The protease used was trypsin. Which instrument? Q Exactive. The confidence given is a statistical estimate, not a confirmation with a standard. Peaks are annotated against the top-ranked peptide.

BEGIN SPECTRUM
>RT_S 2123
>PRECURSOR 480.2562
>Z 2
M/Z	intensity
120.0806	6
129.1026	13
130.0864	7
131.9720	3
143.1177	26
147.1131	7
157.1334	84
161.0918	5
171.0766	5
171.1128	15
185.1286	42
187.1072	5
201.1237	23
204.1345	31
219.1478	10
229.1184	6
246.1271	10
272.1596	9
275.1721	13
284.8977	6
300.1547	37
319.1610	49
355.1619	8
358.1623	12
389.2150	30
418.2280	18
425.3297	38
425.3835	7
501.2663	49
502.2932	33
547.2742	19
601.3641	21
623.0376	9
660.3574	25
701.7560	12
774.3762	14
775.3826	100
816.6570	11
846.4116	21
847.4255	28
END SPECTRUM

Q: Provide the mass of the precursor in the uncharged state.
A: 958.498 Da, i.e. (m/z − 1.00728) × 2.

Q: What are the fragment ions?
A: 147.1131 (y1 +K); 204.1345 (y2 +G); 319.1610 (y3 +D); 418.2280 (y4 +V); 547.2742 (y5 +E); 660.3574 (y6 +I); 775.3826 (y7 +D); 846.4116 (y8 +A); 185.1286 (b2 +IA); 300.1547 (b3 +D); 129.1026 (y1-H2O); 130.0864 (y1-NH3); 187.1072 (y2-NH3); 157.1334 (a2); 272.1596 (a3); 201.1237 (DI-CO internal); 229.1184 (DI internal); 358.1623 (DIE internal)

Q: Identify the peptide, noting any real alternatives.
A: IADIEVDGK
Match confidence: 0.99

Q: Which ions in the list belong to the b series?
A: b2 and b3.

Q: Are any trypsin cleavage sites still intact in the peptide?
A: There are none.

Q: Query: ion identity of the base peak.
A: The signal at m/z 775.3826 is annotated y7: the last 7 residues (DIEVDGK), charge 1+.